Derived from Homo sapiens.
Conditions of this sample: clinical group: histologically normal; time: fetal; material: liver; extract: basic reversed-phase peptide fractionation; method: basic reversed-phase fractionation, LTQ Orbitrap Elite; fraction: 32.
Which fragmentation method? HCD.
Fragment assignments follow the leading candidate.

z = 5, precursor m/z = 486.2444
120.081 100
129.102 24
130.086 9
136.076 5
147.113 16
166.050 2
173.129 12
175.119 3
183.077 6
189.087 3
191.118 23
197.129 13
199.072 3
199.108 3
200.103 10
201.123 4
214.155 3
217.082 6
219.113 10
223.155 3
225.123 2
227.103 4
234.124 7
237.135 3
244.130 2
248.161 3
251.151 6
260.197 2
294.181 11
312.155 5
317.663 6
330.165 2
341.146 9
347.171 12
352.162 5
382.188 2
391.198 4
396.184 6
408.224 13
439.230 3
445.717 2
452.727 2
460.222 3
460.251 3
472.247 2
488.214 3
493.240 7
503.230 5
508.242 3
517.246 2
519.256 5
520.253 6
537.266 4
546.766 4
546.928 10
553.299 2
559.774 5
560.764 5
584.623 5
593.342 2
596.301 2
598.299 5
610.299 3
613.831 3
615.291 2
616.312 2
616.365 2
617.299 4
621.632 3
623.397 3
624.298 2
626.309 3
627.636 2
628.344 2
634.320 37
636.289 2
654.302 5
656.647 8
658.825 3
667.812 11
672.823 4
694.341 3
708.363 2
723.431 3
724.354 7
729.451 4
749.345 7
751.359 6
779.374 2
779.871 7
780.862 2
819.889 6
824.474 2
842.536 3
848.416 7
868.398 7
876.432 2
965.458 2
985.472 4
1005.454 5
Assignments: [(147.113, "y1 +K"), (294.181, "y2 +F"), (408.224, "y3 +N"), (537.266, "y4 +E"), (634.320, "y5 +P"), (317.663, "y5 2+"), (749.345, "y6 +D"), (848.416, "y7 +V"), (985.472, "y8 +H"), (493.240, "y8 2+"), (613.831, "y10 2+ +KL"), (751.359, "y12 2+ +C(+57.02)D"), (819.889, "y13 2+ +H"), (546.928, "y13 3+"), (876.432, "y14 2+ +L"), (584.623, "y14 3+"), (627.636, "y15 3+ +E"), (656.647, "y16 3+ +S"), (694.341, "y17 3+ +L"), (219.113, "b2 +FA"), (347.171, "b3 +Q"), (460.251, "b4 +L"), (129.102, "y1-H2O"), (130.086, "y1-NH3"), (391.198, "y3-NH3"), (519.256, "y4-H2O"), (616.312, "y5-H2O"), (617.299, "y5-NH3"), (191.118, "a2"), (173.129, "internal LS-CO"), (189.087, "internal SE-CO"), (199.072, "internal SE-H2O"), (199.108, "internal PE-CO"), (200.103, "internal AQ"), (201.123, "internal LS"), (217.082, "internal SE"), (223.155, "internal LH-CO"), (227.103, "internal PE"), (237.135, "internal HV"), (244.130, "internal DK"), (251.151, "internal LH"), (312.155, "internal VDP"), (330.165, "internal LSE"), (341.146, "internal PEN"), (352.162, "internal HVD"), (488.214, "internal PENF"), (517.246, "internal C(+57.02)DKL"), (120.081, "imm F")]
Interpretation: FAQLSELHC(+57.02)DKLHVDPENFK [99%]
Mods: carbamidomethylation on C9
Theoretical neutral mass: 2426.1689 Da
Mass error: +6.9 ppm
Explained intensity: 69%
Backbone bonds with an ion: 16 of 19
Precursor neutral mass: 2426.186 Da